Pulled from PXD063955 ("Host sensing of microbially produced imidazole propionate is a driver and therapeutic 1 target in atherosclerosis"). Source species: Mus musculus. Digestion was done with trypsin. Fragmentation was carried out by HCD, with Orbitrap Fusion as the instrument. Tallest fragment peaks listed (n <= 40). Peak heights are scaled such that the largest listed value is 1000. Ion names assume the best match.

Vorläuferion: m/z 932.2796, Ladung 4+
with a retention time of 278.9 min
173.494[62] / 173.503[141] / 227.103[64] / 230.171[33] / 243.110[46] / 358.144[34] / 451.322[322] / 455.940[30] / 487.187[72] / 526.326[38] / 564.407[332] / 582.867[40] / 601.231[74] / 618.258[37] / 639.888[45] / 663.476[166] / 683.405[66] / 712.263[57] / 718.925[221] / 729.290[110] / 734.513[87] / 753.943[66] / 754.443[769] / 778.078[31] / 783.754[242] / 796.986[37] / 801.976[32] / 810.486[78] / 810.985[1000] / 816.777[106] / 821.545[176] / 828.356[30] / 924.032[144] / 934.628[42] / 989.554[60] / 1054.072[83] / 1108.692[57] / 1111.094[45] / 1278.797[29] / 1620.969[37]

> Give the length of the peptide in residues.
It contains 27 residues.

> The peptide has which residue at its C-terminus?
Lysine [K].

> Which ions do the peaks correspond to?
451.322: y1 +K[+304.2071] | 564.407: y2 +I | 663.476: y3 +V | 734.513: y4 +A | 821.545: y5 +S | 934.628: y6 +L | 1108.692: y8 +SS | 1278.797: y10 +AV | 810.486: y13 2+ +NQV | 526.326: b4 2+ | 582.867: b5 2+ +I | 639.888: b6 2+ +N | 683.405: b7 2+ +S | 718.925: b8 2+ +A | 754.443: b9 2+ +A | 1620.969: b10 +L | 810.985: b10 2+ | 924.032: b12 2+ +PE | 989.554: b13 2+ +M | 1054.072: b14 2+ +E | 1111.094: b15 2+ +N | 801.976: b10-H2O 2+ | 227.103: int. PE | 243.110: int. NQ | 358.144: int. PEM | 487.187: int. PEME | 601.231: int. PEMEN | 729.290: int. PEMENQ

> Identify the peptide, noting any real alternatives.
[+304.2071]-K[+304.2071]GEQINSAALPEMENQVAVSSLSAVIK[+304.2071]
Estimated probability: 0.99
Lower-ranked matches: none

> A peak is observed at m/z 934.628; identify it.
That's y6 at m/z 934.628, in other words the last 6 residues (LSAVIK), charge 1+.